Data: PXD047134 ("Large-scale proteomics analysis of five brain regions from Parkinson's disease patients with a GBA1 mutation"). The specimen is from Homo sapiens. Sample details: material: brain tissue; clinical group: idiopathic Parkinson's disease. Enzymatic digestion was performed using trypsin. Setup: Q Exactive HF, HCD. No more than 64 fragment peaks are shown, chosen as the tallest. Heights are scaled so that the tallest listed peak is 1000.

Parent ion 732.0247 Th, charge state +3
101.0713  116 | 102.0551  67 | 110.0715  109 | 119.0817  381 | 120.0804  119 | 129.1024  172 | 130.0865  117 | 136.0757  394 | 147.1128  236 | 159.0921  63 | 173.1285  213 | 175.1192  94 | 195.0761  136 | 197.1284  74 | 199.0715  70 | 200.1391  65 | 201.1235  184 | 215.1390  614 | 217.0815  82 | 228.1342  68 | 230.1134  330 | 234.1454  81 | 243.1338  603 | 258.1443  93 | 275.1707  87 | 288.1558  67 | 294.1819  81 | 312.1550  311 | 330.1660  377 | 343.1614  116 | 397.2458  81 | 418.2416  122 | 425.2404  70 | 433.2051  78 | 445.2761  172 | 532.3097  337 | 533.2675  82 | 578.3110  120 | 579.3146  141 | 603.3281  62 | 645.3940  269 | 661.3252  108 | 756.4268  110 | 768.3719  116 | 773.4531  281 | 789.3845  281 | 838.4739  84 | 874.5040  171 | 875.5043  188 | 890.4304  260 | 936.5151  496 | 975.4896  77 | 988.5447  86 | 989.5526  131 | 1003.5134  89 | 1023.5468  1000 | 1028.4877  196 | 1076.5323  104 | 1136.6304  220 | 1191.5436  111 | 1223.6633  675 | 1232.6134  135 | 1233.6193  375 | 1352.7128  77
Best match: MTSHPTLPYYLTGAQDGSVR
Chance of being right: 90%
Modified residues: none; Monoisotopic mass: 2193.0525 Da; Precursor mass error: -0.1 ppm; Intensity explained: 17%; Backbone bonds with an ion: 9 of 19; Taxon: Homo sapiens
Fragment annotation: {"101.07": "immonium Q", "110.07": "immonium H", "136.08": "immonium Y", "175.12": "y(1)", "418.24": "y(4)", "533.27": "y(5)", "661.33": "y(6)", "768.37": "b(7)", "789.38": "y(8)", "890.43": "y(9)", "1003.51": "y(10)", "1028.49": "b(9)", "1191.54": "b(10)"}